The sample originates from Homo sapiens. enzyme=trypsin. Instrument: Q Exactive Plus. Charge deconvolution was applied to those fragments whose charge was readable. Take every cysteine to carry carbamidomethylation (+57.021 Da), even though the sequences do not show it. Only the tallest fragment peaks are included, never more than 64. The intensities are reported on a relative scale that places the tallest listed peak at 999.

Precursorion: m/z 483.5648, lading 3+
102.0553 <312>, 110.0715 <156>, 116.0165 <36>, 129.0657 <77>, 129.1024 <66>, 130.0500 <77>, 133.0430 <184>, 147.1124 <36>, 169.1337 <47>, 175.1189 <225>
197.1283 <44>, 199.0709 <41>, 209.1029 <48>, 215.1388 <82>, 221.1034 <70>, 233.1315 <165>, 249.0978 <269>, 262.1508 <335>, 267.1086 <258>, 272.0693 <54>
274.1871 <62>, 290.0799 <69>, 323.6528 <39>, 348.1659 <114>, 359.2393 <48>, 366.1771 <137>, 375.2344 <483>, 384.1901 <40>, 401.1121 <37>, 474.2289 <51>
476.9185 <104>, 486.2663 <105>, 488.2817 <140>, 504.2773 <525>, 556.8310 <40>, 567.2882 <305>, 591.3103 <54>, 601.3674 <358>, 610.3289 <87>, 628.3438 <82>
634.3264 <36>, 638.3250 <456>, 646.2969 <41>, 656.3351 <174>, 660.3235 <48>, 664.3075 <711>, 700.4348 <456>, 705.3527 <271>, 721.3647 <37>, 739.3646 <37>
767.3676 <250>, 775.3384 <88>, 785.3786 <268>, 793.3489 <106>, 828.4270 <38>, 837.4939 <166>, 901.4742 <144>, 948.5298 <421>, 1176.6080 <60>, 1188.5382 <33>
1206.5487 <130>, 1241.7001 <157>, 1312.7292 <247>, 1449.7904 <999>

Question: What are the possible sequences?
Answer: ELREGAECELSR
Confidence: almost certain
Alternatives: -

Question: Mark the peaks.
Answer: y1 175.1189, y2 262.1508, y3 375.2344, y4 504.2773, y5 664.3075, y6 793.3489, y10 1206.5487, y11++ 660.3235, b6 656.3351, b7 785.3786, y4-H2O 486.2663, y5-H2O 646.2969, y5-H2O++ 323.6528, y6-H2O 775.3384, y10-H2O 1188.5382, b5-H2O 567.2882, b6-H2O 638.3250, b7-H2O 767.3676, b7-H2O++ 384.1901, a1 102.0553, a2 215.1388, a6 628.3438, GA internal 129.0657, EC-H2O internal 272.0693, EC internal 290.0799, Imm-C(cam) 133.0430

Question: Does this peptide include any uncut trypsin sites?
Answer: Count: 1. Location: after R3.

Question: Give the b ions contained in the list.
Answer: b6 and b7.

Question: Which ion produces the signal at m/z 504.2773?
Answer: That's y4 at m/z 504.2773, in other words the last 4 residues (ELSR), charge 1+.

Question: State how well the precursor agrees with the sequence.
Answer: Compared with the calculated m/z (483.5648), the error amounts to 0.0 ppm.